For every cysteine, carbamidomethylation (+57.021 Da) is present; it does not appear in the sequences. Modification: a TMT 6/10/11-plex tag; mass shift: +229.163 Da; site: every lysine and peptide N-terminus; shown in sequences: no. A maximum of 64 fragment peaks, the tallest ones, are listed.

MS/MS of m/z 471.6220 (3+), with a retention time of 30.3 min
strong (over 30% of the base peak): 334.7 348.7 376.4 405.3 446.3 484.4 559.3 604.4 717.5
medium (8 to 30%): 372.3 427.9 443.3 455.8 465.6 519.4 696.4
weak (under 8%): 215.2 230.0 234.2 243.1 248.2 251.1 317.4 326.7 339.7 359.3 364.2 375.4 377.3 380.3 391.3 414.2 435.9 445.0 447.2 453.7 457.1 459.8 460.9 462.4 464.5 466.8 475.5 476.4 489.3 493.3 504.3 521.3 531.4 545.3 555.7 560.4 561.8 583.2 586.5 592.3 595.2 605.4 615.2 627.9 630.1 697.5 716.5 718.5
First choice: SELHLEVK (confident)
Modified residues: only the fixed ones; Matched intensity: 71%; Bond coverage: 5 of 7; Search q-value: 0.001; Observed mass: 1411.844 Da; Termini: one end was not made by the enzyme; Order not fixed by the main ion series: S1-E2, E6-V7
Matched peaks: {"y1": 376.4, "y3": 604.4, "y4": 717.5, "y5^2+": 427.9, "y6^2+": 484.4, "b2": 446.3, "b3": 559.3, "b4": 696.4, "b4^2+": 348.7, "b5^2+": 405.3, "b7^2+": 519.4, "a3": 531.4, "prec-H2O^3+": 465.6, "y1 13C": 377.3, "b2 13C": 447.2, "b3 13C": 560.4, "y3 13C": 605.4, "b4 13C": 697.5, "y4 13C": 718.5}

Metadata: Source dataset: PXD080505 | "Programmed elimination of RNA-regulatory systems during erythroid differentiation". Organisms in this study: Homo sapiens and Mus musculus. Protein cleavage by trypsin. The peptide ions were fragmented by CID. Low-resolution MS/MS; allow 0.5 m/z on fragment masses.